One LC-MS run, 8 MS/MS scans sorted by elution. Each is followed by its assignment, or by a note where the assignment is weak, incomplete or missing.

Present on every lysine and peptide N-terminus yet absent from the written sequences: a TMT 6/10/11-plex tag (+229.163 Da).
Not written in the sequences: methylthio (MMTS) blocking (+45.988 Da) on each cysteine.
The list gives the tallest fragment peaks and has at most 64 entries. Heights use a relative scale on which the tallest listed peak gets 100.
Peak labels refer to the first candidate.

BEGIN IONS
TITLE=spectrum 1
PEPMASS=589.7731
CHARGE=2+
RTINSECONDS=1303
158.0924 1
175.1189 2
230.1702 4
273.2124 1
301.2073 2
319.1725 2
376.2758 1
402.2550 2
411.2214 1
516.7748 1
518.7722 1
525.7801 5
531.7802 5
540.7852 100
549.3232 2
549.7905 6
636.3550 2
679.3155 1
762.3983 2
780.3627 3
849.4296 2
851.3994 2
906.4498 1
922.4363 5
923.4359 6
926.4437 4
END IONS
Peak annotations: y(1) +R at 175.1189; y(3) +SG at 319.1725; b(1) +A at 301.2073; b(2) +T at 402.2550; b(3) +F at 549.3232; b(4) +S at 636.3550; y(1)-NH3 at 158.0924; y(7)-H3PO4 at 679.3155; y(8)-H3PO4 at 780.3627; b(6)-H3PO4 at 762.3983; b(7)-H3PO4 at 849.4296; b(8)-H3PO4 at 906.4498; a(1) at 273.2124; parent-H3PO4++ at 540.7852; whole tag at 230.1702
Sequence: ATFSGS(+79.97)SGR
Match confidence: 0.95
Lower-ranked matches: -
Modifications: phosphorylation on S6
Explained intensity: 77%
Cleavages seen: 6 of 8
Observed mass: 1177.532 Da

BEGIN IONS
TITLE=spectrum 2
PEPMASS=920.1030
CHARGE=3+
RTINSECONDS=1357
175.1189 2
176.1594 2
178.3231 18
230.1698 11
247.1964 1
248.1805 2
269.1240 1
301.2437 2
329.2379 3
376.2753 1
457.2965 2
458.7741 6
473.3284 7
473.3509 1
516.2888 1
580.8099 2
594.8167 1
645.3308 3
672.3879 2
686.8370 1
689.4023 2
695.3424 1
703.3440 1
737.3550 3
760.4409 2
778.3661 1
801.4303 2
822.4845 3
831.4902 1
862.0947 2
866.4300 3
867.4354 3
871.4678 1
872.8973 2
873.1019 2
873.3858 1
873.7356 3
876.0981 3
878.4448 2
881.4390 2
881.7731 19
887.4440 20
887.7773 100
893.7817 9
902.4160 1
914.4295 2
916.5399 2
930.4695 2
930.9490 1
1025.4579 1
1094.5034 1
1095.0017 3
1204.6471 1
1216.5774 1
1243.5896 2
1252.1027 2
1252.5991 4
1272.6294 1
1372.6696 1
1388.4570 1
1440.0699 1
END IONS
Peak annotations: y(1) +K at 376.2753; y(2) +P at 473.3284; y(4) +SE at 689.4023; y(5) +A at 760.4409; y(6) +R at 916.5399; y(6)++ at 458.7741; y(7)++ +D at 516.2888; y(8)++ +E at 580.8099; y(9)++ +E at 645.3308; b(1) +V at 329.2379; b(2) +Q at 457.2965; b(4) +SQ at 672.3879; b(5) +E at 801.4303; b(6) +E at 930.4695; y(9)-NH3 at 1272.6294; y(11)-H3PO4++ at 737.3550; b(13)-H3PO4++ at 872.8973; b(17)-H3PO4++ at 1094.5034; a(1) at 301.2437; parent-H3PO4+++ at 887.4440; parent-NH3+++ at 914.4295; whole tag at 230.1698; b(17)-H3PO4++ M+1 at 1095.0017
Sequence: VQSQEETRS(+79.97)DEEDRASEPK
Match confidence: 0.85
Lower-ranked matches: VQSQEET(+79.97)RSDEEDRASEPK [0.10]
Modifications: phosphorylation on S9
Explained intensity: 29%
Cleavages seen: 13 of 18
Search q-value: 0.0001
Observed mass: 2757.287 Da

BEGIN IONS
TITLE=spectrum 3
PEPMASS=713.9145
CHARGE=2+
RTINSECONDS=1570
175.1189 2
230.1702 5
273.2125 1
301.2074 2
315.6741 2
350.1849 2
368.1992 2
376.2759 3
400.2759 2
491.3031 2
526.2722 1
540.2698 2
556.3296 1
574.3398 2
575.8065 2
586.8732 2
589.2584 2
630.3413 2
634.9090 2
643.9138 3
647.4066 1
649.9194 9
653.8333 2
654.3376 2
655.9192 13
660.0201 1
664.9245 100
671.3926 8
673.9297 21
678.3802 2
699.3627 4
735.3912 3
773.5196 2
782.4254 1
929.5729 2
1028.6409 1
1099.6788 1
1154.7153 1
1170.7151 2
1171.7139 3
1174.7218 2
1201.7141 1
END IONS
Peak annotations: y(1) +R at 175.1189; y(5) at 773.5196; b(1) +A at 301.2074; b(2) +V at 400.2759; y(7)-H3PO4 at 929.5729; y(8)-H3PO4 at 1028.6409; b(4)-H3PO4 at 556.3296; b(8)-H3PO4 at 1154.7153; a(1) at 273.2125; parent-H3PO4++ at 664.9245; whole tag at 230.1702
Sequence: AVSS(+79.97)KVAAR
Match confidence: 0.60
Lower-ranked matches: AVS(+79.97)SKVAAR [0.35]
Observed mass: 1425.814 Da

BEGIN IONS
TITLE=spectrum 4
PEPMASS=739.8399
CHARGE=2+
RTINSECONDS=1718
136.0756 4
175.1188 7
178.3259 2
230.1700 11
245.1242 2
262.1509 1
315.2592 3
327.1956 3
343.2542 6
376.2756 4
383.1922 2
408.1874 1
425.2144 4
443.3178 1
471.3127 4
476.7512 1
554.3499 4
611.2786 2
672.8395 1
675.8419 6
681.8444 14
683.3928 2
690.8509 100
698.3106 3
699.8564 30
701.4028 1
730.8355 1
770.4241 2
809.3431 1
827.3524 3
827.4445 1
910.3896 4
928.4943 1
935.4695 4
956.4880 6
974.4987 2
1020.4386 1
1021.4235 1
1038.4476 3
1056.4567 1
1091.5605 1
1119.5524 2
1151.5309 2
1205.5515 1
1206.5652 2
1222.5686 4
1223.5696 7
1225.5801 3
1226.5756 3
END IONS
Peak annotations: y(1) +R at 175.1188; y(2) +S at 262.1509; y(3) +Y at 425.2144; y(5) +GE at 611.2786; y(6) +S at 698.3106; y(7) +E at 827.3524; b(1) +L at 343.2542; b(2) +Q at 471.3127; y(2)-NH3 at 245.1242; y(3)-NH3 at 408.1874; y(7)-H2O at 809.3431; y(8)-H3PO4 at 910.3896; y(9)-H3PO4 at 1038.4476; b(3)-H3PO4 at 554.3499; b(4)-H3PO4 at 683.3928; b(5)-H3PO4 at 770.4241; b(6)-H3PO4 at 827.4445; b(7)-H3PO4 at 956.4880; b(8)-H3PO4 at 1119.5524; a(1) at 315.2592; a(2) at 443.3178; parent-H3PO4++ at 690.8509; parent-H2O++ at 730.8355; immonium Y at 136.0756; whole tag at 230.1700
Sequence: LQT(+79.97)ESGEYSR
Match confidence: 0.95
Lower-ranked matches: -
Modifications: phosphorylation on T3
Explained intensity: 64%
Cleavages seen: 8 of 9
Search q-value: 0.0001
Observed mass: 1477.665 Da

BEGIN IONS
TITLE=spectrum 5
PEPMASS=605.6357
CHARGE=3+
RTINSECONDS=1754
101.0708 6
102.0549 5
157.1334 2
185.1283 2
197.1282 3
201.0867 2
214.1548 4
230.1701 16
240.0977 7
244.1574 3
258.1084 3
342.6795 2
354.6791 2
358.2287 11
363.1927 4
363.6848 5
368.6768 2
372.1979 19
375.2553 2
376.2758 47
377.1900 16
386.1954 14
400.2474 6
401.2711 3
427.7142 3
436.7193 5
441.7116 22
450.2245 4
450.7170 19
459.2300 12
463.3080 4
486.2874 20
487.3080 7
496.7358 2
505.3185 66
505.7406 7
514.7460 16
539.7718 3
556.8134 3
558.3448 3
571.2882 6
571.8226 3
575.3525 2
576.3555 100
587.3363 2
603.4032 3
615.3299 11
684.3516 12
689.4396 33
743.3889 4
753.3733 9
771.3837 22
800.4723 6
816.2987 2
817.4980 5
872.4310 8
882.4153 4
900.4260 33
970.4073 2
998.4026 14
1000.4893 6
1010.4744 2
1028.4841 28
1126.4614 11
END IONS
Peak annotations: y(1) +K at 376.2758; y(2) +E at 505.3185; y(3) +A at 576.3555; y(4) +L at 689.4396; y(5) +Q at 817.4980; b(1) +Q at 358.2287; b(2) +Q at 486.2874; b(3) +E at 615.3299; b(6) +S(+79.97)SE at 998.4026; b(7) +Q at 1126.4614; y(2)-H2O at 487.3080; y(2)-H2O++ at 244.1574; y(3)-H2O at 558.3448; y(5)-NH3 at 800.4723; y(5)-H2O++ at 400.2474; b(4)-H3PO4 at 684.3516; b(5)-H3PO4 at 771.3837; b(6)-H3PO4 at 900.4260; b(7)-H3PO4 at 1028.4841; a(3) at 587.3363; a(6) at 970.4073; int LA-CO at 157.1334; int LA at 185.1283; int AE at 201.0867; int QE-H2O at 240.0977; int QE at 258.1084; immonium Q at 101.0708; immonium E at 102.0549; whole tag at 230.1701
Sequence: QQES(+79.97)SEQLAEK
Match confidence: 0.98
Lower-ranked matches: -
Modifications: phosphorylation on S4
Explained intensity: 68%
Cleavages seen: 8 of 10
Observed mass: 1813.885 Da

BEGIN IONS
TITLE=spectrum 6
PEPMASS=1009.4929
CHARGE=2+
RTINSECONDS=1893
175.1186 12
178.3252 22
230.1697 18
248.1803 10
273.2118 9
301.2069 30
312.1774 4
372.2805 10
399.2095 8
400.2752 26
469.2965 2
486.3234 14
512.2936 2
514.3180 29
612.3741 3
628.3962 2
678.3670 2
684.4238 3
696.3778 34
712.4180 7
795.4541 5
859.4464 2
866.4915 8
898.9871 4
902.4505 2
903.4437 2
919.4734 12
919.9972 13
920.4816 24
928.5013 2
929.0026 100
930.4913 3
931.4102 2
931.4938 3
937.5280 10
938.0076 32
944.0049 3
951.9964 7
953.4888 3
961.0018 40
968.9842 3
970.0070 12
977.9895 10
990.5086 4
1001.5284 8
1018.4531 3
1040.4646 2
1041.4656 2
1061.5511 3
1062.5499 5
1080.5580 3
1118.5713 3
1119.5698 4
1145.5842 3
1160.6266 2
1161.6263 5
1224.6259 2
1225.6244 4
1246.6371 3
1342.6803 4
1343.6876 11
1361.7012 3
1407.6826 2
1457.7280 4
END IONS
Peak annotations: y(1) +R at 175.1186; y(2) +H at 312.1774; y(3) +S at 399.2095; y(4) +L at 512.2936; y(6) +PS at 696.3778; b(1) +A at 301.2069; b(2) +V at 400.2752; b(3) +N at 514.3180; b(5) +PT at 712.4180; b(6) +M(+15.99) at 859.4464; b(7) +A at 930.4913; b(8) +A at 1001.5284; y(6)-H2O at 678.3670; y(9)-H3PO4 at 919.4734; y(10)-H3PO4 at 990.5086; y(11)-H3PO4 at 1061.5511; b(6)-CH4SO at 795.4541; b(7)-CH4SO at 866.4915; b(8)-CH4SO at 937.5280; b(11)-H3PO4 at 1224.6259; a(1) at 273.2118; a(2) at 372.2805; a(3) at 486.3234; a(5) at 684.4238; whole tag at 230.1697; b(7) M+1 at 931.4938
Sequence: AVNPTM(+15.99)AAPGS(+79.97)PSLSHR
Match confidence: 0.98
Lower-ranked matches: -
Modifications: oxidation on M6 and phosphorylation on S11
Explained intensity: 43%
Cleavages seen: 12 of 16
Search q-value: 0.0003
Observed mass: 2016.971 Da

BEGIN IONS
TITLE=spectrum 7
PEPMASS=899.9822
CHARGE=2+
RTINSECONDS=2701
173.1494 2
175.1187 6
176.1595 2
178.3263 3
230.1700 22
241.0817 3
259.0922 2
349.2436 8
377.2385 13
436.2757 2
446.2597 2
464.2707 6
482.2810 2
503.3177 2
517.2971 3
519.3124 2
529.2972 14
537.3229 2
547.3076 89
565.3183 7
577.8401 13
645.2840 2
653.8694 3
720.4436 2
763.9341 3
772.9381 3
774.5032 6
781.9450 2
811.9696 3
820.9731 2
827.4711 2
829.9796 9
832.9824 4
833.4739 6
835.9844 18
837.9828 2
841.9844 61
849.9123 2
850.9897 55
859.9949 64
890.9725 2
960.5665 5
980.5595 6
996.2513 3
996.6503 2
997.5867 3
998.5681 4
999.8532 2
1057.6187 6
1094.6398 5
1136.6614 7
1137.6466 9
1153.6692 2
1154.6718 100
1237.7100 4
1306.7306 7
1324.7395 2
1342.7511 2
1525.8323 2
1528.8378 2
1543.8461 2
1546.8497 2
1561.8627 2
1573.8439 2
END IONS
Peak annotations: y(1) +R at 175.1187; y(4) +KLE at 774.5032; y(6) +GE at 960.5665; y(7) +P at 1057.6187; y(8) +P at 1154.6718; y(8)++ at 577.8401; b(1) +F at 377.2385; b(2) +S at 464.2707; b(3) +T(+79.97) at 645.2840; y(8)-H2O at 1136.6614; y(8)-NH3 at 1137.6466; y(9)-H3PO4 at 1237.7100; y(10)-H3PO4 at 1324.7395; b(2)-H2O at 446.2597; b(3)-H3PO4 at 547.3076; b(10)-H3PO4++ at 763.9341; a(1) at 349.2436; a(2) at 436.2757; parent-H3PO4++ at 850.9897; parent-H2O++ at 890.9725; whole tag at 230.1700
Sequence: FST(+79.97)PPGEKLER
Match confidence: 0.99
Lower-ranked matches: -
Modifications: phosphorylation on T3
Explained intensity: 57%
Cleavages seen: 7 of 10
Observed mass: 1797.950 Da

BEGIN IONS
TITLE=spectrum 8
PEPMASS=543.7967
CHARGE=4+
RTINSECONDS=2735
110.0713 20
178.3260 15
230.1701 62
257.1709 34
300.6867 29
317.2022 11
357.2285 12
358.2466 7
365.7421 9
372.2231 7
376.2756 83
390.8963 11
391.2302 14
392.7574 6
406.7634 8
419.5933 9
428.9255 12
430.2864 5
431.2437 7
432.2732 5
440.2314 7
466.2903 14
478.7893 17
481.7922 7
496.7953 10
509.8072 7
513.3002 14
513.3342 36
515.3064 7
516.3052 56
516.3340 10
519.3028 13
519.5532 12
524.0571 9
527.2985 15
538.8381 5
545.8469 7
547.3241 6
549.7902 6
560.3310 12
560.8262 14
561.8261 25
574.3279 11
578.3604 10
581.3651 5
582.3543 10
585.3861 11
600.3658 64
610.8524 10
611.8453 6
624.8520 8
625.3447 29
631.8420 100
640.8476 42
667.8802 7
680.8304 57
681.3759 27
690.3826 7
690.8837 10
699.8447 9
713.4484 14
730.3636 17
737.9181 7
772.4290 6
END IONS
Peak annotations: y(1) +K at 376.2756; y(2) +H at 513.3342; y(2)++ at 257.1709; y(3) +S at 600.3658; y(3)++ at 300.6867; y(4) +I at 713.4484; y(4)++ at 357.2285; y(5)++ +V at 406.7634; b(2)++ +QK at 358.2466; b(7)++ at 680.8304; b(8)++ +V at 730.3636; y(3)-H2O at 582.3543; b(3)-H3PO4++ at 392.7574; b(4)-H3PO4++ at 466.2903; b(5)-H3PO4++ at 509.8072; b(5)-H2O++ at 549.7902; b(6)-H3PO4++ at 574.3279; b(7)-H3PO4++ at 631.8420; b(8)-H3PO4++ at 681.3759; b(9)-H3PO4++ at 737.9181; parent-H3PO4++++ at 519.3028; immonium H at 110.0713; whole tag at 230.1701; parent-H3PO4++++ M+1 at 519.5532
Sequence: QKS(+79.97)FSEDVISHK
Match confidence: 0.95
Lower-ranked matches: -
Modifications: phosphorylation on S3
Explained intensity: 58%
Cleavages seen: 6 of 11
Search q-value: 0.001
Observed mass: 2171.158 Da

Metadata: This sample is of Mus musculus origin. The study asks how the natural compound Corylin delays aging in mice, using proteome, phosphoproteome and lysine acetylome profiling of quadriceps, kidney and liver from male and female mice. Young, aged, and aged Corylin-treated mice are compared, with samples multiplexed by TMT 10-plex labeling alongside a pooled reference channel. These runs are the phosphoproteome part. Tissue proteins extracted, trypsin digested, TMT 10-plex labeled and pooled; acetyl-lysine immunoaffinity enrichment, then TiO2 phosphopeptide enrichment of flow-through; 2D nanoLC-MS/MS on Dionex UltiMate 3000 with Orbitrap Fusion Lumos, MS2 quantification. Recorded for this sample: strain: C57BL/6J; material: quadriceps muscle; extract: TiO2 phosphopeptide enrichment (acetyl-lysine flow-through); sex: male; mixed groups: young, aged, aged + Corylin, pooled reference. The peptides come from proteins digested with trypsin. Mass spectrometer: Orbitrap Fusion Lumos.